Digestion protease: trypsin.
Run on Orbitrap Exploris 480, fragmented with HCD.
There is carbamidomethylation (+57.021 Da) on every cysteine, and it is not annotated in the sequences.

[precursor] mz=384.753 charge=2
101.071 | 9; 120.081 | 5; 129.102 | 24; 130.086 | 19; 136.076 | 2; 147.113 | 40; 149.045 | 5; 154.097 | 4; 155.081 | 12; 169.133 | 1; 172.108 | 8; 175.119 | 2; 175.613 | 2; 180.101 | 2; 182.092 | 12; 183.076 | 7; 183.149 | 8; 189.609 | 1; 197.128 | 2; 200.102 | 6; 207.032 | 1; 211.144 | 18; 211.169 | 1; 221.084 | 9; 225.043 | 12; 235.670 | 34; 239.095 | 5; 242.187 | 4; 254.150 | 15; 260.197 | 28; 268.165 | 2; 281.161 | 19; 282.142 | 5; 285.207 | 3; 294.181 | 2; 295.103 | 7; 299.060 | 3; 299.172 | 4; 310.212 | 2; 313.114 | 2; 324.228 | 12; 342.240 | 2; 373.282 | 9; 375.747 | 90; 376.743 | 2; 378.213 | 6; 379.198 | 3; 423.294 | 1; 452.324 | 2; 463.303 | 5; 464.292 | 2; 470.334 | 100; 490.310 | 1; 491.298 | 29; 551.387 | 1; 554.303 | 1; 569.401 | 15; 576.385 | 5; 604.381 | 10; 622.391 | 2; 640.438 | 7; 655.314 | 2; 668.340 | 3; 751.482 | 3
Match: QAVPLLK
Chance of being right: 0.99
Modifications: none
Bond coverage: 6 of 6
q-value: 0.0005
Organism: Bacteroides intestinalis
Order taken from the database: none
Ions assigned:
* 470.334 = y4
* 375.747 = prec-18^2
* 147.113 = y1
* 235.670 = y4^2
* 491.298 = b5-18
* 260.197 = y2
* 129.102 = y1-18
* 130.086 = y1-17
* 281.161 = b3-18
* 211.144 = int PL
* 569.401 = y5
* 324.228 = int PLL
* 182.092 = b2-18
* 604.381 = b6-18
* 373.282 = y3
* 101.071 = a1
* 183.149 = int PL-28
* 172.108 = a2
* 640.438 = y6
* 183.076 = b2-17
* 200.102 = b2
* 378.213 = b4-18
* 282.142 = b3-17
* 242.187 = y2-18
* 299.172 = b3
* 379.198 = b4-17
* 285.207 = y5^2
* 268.165 = int AVP
* 197.128 = int VP
* 622.391 = b6
* 310.212 = int VPL
* 452.324 = y4-18
* 423.294 = int VPLL
* 169.133 = int VP-28